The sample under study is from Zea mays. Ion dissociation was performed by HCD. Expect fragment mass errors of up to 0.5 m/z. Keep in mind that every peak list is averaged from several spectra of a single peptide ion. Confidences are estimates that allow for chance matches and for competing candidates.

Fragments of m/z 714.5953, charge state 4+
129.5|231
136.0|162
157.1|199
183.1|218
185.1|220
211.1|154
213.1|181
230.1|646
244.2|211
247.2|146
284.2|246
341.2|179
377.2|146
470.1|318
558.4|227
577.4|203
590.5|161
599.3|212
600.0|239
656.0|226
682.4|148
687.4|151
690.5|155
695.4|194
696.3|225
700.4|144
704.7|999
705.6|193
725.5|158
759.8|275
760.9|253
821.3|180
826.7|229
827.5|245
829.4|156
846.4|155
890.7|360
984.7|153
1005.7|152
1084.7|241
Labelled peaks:
* 213.1 = b2-NH3
* 230.1 = b2
* 284.2 = y2
* 377.2 = b3
* 470.1 = y13+++
* 577.4 = y5
* 599.3 = y11++
* 656.0 = y12++
* 690.5 = y6
* 704.7 = y13++
* 829.4 = b7-NH3
* 846.4 = b7
* 890.7 = y8 or y16++
* 1005.7 = y18++
* 1084.7 = y10
Candidate: N(deam)NFPDQETEEDQPIIGHSIIHGVHK
Confidence in the match: uncertain, 55%
Lower-ranked matches: NN(deam)FPDQETEEDQPIIGHSIIHGVHK [outside chance, 35%]